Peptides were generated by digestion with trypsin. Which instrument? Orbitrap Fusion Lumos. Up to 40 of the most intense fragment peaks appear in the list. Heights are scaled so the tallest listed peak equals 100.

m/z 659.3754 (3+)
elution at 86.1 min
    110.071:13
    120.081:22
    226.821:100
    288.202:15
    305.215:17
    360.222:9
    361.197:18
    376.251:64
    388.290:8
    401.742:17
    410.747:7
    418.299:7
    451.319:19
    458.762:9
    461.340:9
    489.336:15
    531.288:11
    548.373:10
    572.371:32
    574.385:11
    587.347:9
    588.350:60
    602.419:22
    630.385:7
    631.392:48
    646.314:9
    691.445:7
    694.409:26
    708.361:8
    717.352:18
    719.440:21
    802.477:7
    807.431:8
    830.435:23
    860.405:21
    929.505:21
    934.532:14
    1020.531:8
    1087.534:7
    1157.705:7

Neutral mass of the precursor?
1975.104 Da, obtained as 3 × (m/z − 1.00728).

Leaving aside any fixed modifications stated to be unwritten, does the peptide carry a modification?
Yes. Present: a TMTpro tag on the N-terminus.

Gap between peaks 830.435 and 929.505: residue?
A gap of 99.070 fits valine (V), residue mass 99.068.

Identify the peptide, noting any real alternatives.
[TMTpro]-GPIFTNIVLADEINR - 99%

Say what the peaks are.
531.288 is y4, 646.314 is y5, 717.352 is y6, 830.435 is y7, 929.505 is y8, 572.371 is b3, 719.440 is b4, 934.532 is b6, 802.477 is b5-H2O, 691.445 is a4, 120.081 is F immonium, 305.215 is intact tag